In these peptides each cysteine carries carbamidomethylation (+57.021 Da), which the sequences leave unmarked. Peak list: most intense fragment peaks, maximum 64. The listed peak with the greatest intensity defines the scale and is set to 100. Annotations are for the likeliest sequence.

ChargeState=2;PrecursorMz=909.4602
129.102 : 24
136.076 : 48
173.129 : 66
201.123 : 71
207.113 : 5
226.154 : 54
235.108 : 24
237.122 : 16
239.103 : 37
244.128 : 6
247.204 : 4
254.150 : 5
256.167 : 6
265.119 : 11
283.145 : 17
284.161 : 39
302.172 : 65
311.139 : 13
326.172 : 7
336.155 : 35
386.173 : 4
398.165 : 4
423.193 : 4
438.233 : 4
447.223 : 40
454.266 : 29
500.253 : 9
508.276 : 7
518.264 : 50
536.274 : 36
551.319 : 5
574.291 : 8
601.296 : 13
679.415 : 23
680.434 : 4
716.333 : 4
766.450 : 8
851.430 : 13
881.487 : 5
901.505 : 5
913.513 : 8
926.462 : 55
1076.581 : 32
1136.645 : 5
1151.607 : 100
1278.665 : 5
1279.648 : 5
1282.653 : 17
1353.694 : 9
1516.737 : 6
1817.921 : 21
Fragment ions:
239.103 y2 +YG
386.173 y3 +F
601.296 y5 +KS
716.333 y6 +D
926.462 y8 +PI
1151.607 y10 +PK
1282.653 y11 +M
1353.694 y12 +A
1516.737 y13 +Y
201.123 b2 +SL
302.172 b3 +T
536.274 b5 +YA
284.161 b3-18
447.223 b4-18
518.264 b5-18
173.129 a2
508.276 a5
1817.921 p
207.113 internal YA-28
226.154 internal PK
235.108 internal YA
237.122 internal TY-28
244.128 internal DK
265.119 internal TY
283.145 internal FY-28
311.139 internal FY
326.172 internal PID
336.155 internal TYA
454.266 internal KPID
551.319 internal PKPID
679.415 internal PKPIDK
136.076 immonium Y
Ranked matches:
* SLTYAMPKPIDKSFYG | 99%
Molecular formula: C85H128N18O24S
Monoisotopic mass: 1816.9070 Da
Error: -0.6 ppm
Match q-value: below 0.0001
From protein: AAA family ATPase, CDC48 subfamily (cdc48-1, A0A060HGR4)
Taxon: Nitrososphaera viennensis
Observed mass: 1816.906 Da

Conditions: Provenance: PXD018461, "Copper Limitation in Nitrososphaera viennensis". The sample analysed here came from Nitrososphaera viennensis EN76. Sample details: strain: EN76; material: cells; treatment: copper limitation (TETA chelator); time: 13 days; extract: TRIzol protein extract. Proteins were subjected to digestion with trypsin. Mass spectrometer: Q Exactive Plus. Fragment m/z values are singly charged equivalents where a charge could be assigned, and as recorded otherwise.